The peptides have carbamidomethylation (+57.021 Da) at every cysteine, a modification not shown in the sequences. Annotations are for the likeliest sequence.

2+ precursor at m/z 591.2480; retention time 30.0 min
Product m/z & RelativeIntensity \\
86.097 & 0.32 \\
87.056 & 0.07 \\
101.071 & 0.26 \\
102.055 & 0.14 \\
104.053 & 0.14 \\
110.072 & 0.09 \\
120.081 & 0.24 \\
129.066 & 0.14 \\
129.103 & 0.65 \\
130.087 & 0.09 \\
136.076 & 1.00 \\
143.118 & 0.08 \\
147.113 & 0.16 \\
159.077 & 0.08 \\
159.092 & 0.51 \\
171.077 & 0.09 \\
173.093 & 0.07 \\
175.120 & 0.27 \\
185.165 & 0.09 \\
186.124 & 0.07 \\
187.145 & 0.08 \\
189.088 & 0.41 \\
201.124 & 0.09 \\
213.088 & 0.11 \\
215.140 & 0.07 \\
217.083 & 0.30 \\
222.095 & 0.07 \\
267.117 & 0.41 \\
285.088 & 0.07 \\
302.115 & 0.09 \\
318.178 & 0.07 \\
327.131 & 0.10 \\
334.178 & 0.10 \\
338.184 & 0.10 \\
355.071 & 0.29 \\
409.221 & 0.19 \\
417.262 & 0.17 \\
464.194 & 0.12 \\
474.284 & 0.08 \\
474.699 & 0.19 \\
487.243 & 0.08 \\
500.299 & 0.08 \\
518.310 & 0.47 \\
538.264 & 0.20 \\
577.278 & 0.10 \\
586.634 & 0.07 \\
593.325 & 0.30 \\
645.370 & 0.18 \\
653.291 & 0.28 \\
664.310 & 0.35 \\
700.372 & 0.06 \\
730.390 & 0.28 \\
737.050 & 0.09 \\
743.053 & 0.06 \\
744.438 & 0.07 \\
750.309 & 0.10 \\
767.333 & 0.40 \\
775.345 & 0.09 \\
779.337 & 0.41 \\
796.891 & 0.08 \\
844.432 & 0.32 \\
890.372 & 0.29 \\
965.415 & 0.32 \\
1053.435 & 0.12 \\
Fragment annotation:
imm. L/I 86.097
imm. E 102.055
imm. W 159.092
y1 175.120
a2 189.088
b2 217.083
y3 464.194
y7-NH3²⁺ 474.699
y4 577.278
y5 664.310
y6 779.337
y7 965.415
Suggested sequence: SEWDSLCER (prob. 0.99)
Calculated mass: 1180.4819 Da
Error: -0.4 ppm
Share of listed intensity explained: 28%
Bonds covered: 6 of 8
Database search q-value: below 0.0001
Order not fixed by the main ion series: S1-E2, C7-E8
Apparently also in the isolation window: RFLTPDNYNDEAYR (3+), giving y2 338.184, y3 409.221, b3 417.262, b4 518.310, y4 538.264, y5 653.291, b6 730.390, y6 767.333, b7 844.432

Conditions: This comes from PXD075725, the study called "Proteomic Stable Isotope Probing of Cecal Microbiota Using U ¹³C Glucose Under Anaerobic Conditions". Conditions of this sample: organism: mouse cecal microbiota; treatment: 100% U-13C glucose labelling; medium: deoxygenated M9 medium with 0.3 g/L sodium thioglycolate; setting: anaerobic incubation. Enzyme: trypsin. Mass spectrometer Orbitrap Fusion Lumos, fragmentation HCD.